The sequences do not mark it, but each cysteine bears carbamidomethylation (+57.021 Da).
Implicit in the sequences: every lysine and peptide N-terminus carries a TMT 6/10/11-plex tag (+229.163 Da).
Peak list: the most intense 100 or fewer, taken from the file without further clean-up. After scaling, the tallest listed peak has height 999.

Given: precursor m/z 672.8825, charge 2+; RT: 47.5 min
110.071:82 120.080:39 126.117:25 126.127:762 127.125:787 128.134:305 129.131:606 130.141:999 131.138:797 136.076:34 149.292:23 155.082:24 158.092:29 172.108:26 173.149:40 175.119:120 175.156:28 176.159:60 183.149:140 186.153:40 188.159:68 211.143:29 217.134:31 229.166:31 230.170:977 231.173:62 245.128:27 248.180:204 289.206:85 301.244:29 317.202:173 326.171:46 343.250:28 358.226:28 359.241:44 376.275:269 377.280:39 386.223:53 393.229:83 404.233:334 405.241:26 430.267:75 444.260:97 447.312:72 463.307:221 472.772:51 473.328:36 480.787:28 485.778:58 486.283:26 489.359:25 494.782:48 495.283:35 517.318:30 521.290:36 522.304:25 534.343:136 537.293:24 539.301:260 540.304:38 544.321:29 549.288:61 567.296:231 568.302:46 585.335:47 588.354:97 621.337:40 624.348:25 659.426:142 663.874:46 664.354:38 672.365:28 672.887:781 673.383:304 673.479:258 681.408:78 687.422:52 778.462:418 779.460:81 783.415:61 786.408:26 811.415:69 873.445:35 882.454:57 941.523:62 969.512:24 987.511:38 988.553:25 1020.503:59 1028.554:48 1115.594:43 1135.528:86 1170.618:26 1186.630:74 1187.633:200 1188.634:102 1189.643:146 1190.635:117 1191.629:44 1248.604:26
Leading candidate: SSYPFASK
Est. probability: 99%
PTMs: only the fixed ones; Elemental formula: C57[13C]8H99N11[15N]2O17; Calculated monoisotopic mass: 1343.7491 Da; Intensity explained: 63%; Bonds covered: 7 of 7; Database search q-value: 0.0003; From protein: Zinc finger MYM-type protein 4 (Zmym4, A2A791); Precursor neutral mass: 1343.750 Da; Termini: one end was not made by the enzyme
Peak identities:
  120.080 immonium F
  126.117 reporter ion
  126.127 reporter ion
  127.125 reporter ion
  128.134 reporter ion
  129.131 reporter ion
  130.141 reporter ion
  131.138 reporter ion
  136.076 immonium Y
  230.170 cleaved tag
  231.173 cleaved tag iso1
  289.206 a1
  317.202 b1
  376.275 y1
  377.280 y1 iso1
  386.223 b2-H2O
  404.233 b2
  405.241 b2 iso1
  463.307 y2
  517.318 y3-NH3
  534.343 y3
  539.301 a3
  540.304 a3 iso1
  549.288 b3-H2O
  567.296 b3
  568.302 b3 iso1
  663.874 prec-H2O++
  664.354 b4
  681.408 y4
  778.462 y5
  779.460 y5 iso1
  811.415 b5
  882.454 b6
  941.523 y6
  1028.554 y7

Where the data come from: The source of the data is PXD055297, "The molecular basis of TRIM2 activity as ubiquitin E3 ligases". The study covers Homo sapiens and Mus musculus. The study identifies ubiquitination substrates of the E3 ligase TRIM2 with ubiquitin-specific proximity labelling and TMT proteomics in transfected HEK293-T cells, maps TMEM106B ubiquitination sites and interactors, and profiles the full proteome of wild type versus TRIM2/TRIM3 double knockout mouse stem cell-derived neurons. Sample details: method: TMT isobaric labelling, high pH reversed-phase fractionation, nanoLC-MS/MS DDA; fraction: fraction 3. The peptides result from digestion with trypsin. Dissociation method: HCD.